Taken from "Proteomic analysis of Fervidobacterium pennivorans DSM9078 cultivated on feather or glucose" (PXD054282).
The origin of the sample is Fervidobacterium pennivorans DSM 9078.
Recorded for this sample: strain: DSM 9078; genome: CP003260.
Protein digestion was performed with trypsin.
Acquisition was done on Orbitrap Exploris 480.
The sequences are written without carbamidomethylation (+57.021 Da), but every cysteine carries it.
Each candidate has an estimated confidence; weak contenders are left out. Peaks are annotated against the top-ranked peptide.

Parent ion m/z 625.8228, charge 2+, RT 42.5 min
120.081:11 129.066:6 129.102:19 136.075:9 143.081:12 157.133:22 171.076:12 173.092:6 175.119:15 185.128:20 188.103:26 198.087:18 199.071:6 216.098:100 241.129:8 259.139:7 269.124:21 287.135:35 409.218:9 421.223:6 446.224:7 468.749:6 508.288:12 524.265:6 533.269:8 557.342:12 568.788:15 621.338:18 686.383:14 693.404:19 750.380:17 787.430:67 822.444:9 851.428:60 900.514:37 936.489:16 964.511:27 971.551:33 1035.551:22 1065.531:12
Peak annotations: 175.119 = y1 +R, 421.223 = y3 +VM(ox), 621.338 = y5 +SI, 750.380 = y6 +E, 851.428 = y7 +T, 964.511 = y8 +I, 1035.551 = y9 +A, 216.098 = b2 +NT, 287.135 = b3 +A, 557.342 = y5-CH4SO, 686.383 = y6-CH4SO, 787.430 = y7-CH4SO, 900.514 = y8-CH4SO, 971.551 = y9-CH4SO, 198.087 = b2-H2O, 199.071 = b2-NH3, 269.124 = b3-H2O, 188.103 = a2, 259.139 = a3, 157.133 = AI-CO internal, 173.092 = TA internal, 185.128 = AI internal
Proposed sequence: NTAITESIVM(ox)R (prob. 0.99)
Modified residues: oxidation on M10
Molecular formula: C51H91N15O19S
Mass error: -2.1 ppm
Matched intensity: 75%
Observed mass: 1249.631 Da